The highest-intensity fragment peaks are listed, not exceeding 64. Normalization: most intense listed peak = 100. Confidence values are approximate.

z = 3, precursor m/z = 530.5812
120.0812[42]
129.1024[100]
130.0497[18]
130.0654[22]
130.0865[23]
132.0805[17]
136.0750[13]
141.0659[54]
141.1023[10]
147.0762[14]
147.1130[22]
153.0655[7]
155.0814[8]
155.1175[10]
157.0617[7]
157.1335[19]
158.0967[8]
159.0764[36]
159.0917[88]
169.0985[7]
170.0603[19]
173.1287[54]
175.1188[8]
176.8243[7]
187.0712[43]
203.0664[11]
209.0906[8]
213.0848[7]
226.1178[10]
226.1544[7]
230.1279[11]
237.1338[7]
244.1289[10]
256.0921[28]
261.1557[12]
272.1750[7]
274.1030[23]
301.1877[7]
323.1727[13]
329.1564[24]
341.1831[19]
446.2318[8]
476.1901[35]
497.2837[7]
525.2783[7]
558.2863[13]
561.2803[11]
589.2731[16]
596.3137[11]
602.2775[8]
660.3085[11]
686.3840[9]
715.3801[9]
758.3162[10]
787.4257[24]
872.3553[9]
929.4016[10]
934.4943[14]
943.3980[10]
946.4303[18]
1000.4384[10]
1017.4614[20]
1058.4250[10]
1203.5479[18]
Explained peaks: [(129.1024, "y1-H2O"), (159.0917, "immonium W"), (187.0712, "b2"), (159.0764, "a2"), (256.0921, "b3-H2O"), (130.0865, "y1-NH3"), (274.1030, "b3"), (147.1130, "y1"), (1017.4614, "y9"), (1203.5479, "y10"), (946.4303, "y8"), (261.1557, "y2"), (929.4016, "y8-NH3"), (244.1289, "y2-NH3"), (1000.4384, "y9-NH3"), (446.2318, "y4"), (602.2775, "y10^2")]
Top hit: ADSIWANDRDANNK
Conf.: high
Alternative assignments: none
Formula: C65H100N22O25
Intensity explained: 41%
Bonds covered: 8 of 13
Observed mass: 1588.722 Da
Order not shown by the fragments: A1-D2, N7-D10, A11-N12

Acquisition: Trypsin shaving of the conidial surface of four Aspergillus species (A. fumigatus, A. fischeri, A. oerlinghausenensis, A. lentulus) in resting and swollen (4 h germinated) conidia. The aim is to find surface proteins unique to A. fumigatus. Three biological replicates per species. The sample: material: conidial surface peptides (trypsin shaving); medium: potato dextrose agar. The peptides result from digestion with trypsin. MS/MS acquired on Q Exactive HF.